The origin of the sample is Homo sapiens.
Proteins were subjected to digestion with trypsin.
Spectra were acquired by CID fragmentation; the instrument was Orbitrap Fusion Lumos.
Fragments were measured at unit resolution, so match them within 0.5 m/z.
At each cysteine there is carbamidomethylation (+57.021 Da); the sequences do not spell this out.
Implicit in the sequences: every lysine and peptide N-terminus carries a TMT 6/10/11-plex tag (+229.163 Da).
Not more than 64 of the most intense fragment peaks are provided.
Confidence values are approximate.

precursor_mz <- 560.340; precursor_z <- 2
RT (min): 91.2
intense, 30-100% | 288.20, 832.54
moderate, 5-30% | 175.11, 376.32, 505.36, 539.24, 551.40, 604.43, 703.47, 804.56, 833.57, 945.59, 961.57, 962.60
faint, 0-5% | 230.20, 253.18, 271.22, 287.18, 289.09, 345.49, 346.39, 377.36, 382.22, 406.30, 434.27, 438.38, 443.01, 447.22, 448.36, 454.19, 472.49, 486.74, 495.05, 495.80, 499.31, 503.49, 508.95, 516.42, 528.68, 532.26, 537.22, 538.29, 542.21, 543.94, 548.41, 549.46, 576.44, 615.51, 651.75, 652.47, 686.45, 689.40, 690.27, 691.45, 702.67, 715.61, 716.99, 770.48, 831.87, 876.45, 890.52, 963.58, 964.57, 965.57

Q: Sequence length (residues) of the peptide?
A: The peptide is 8 residues long.

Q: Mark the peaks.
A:
- y1, 175.11
- y2-NH3, 271.22
- b1, 287.18
- y2, 288.20
- b2, 434.27
- b3, 505.36
- y4, 516.42
- prec-H2O 2+, 551.40
- b4, 604.43
- y6, 686.45
- b5, 703.47
- a6, 804.56
- b6, 832.54
- b7, 945.59

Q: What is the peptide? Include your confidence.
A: GFAVVEIR, probability 0.99

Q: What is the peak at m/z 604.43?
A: At m/z 604.43 the ion is b4, which denotes the first 4 residues (GFAV), charge 1+.

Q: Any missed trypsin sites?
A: No site was missed.

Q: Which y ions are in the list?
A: y1, y2, y4 and y6.

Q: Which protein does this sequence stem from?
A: Probable E3 ubiquitin-protein ligase HECTD4 (HECTD4, Q9Y4D8), residues 3166 to 3173.